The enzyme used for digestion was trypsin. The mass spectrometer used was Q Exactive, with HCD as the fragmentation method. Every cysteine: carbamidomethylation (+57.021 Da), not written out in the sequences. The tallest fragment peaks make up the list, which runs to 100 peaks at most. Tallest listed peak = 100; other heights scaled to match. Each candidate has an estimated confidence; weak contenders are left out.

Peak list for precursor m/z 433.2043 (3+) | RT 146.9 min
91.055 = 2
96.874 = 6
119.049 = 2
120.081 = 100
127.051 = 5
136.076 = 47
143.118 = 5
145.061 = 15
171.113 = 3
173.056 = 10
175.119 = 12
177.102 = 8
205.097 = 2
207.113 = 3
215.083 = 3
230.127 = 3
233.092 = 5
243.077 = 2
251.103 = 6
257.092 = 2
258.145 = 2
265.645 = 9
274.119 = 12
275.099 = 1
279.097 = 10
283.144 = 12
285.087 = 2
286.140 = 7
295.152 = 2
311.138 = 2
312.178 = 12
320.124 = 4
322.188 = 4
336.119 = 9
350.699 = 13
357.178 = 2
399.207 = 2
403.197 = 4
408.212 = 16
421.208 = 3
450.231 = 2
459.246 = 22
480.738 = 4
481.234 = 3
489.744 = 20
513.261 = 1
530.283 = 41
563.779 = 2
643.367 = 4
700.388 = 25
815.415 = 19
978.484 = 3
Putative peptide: DGFYDGLAFHR
Posterior probability: 99%
Modifications: none
Matched intensity: 89%
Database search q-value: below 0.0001
Measured neutral mass: 1296.591 Da
Residues the ladder does not order: D1-G2
Fragment ions: 120.081 [imm F], 136.076 [imm Y], 143.118 [int(GL-CO)], 145.061 [a2], 171.113 [int(GL)], 173.056 [b2], 175.119 [y1], 177.102 [int(GF-CO)], 205.097 [int(GF)], 230.127 [y3++], 251.103 [int(YD-CO)], 265.645 [y4++], 279.097 [int(YD)], 283.144 [int(FY-CO)], 286.140 [int(DGL)], 295.152 [y2-NH3], 311.138 [int(FY)], 312.178 [y2], 320.124 [b3], 322.188 [y5++], 336.119 [int(YDG)], 350.699 [y6++], 357.178 [int(DGLA)], 399.207 [y7-H2O++], 408.212 [y7++], 459.246 [y3], 480.738 [y8-H2O++], 481.234 [y8-NH3++], 489.744 [y8++], 513.261 [y4-NH3], 530.283 [y4], 643.367 [y5], 700.388 [y6], 815.415 [y7], 978.484 [y8]